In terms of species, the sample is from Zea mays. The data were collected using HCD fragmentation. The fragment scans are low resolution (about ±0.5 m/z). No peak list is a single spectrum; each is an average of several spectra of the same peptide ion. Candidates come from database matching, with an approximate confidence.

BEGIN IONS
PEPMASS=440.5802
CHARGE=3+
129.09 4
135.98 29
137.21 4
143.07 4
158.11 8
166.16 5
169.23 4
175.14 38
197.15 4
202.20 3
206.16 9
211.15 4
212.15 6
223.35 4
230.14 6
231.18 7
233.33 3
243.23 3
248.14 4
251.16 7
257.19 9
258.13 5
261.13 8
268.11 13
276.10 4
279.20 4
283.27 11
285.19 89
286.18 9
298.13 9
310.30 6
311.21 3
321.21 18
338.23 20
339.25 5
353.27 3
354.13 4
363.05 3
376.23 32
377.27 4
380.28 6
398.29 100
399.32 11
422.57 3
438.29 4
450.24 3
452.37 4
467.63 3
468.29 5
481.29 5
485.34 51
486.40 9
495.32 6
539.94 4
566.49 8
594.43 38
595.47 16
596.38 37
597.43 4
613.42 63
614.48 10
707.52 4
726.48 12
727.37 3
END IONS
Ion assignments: {"175.14": "y(1) +R", "338.23": "y(2) +Y", "485.34": "y(3) +F", "613.42": "y(4) +Q", "726.48": "y(5) +I", "285.19": "b(2) +FH", "398.29": "b(3) +I", "495.32": "b(4) +P", "594.43": "b(5) +V", "707.52": "b(6) +I", "158.11": "y(1)-NH3", "321.21": "y(2)-NH3", "468.29": "y(3)-NH3", "596.38": "y(4)-NH3", "380.28": "b(3)-H2O", "257.19": "a(2)", "399.32": "b(3) isotope", "486.40": "y(3) isotope", "595.47": "b(5) isotope", "597.43": "y(4)-NH3 isotope", "614.48": "y(4) isotope", "727.37": "y(5) isotope"}
Candidate: FHIPVIQFYR
Reliability: very strong
Alternatives: none
Molecular formula: C66H94N16O13 | Calculated monoisotopic mass: 1318.7186 Da | Residues whose order the peaks leave open: F1-H2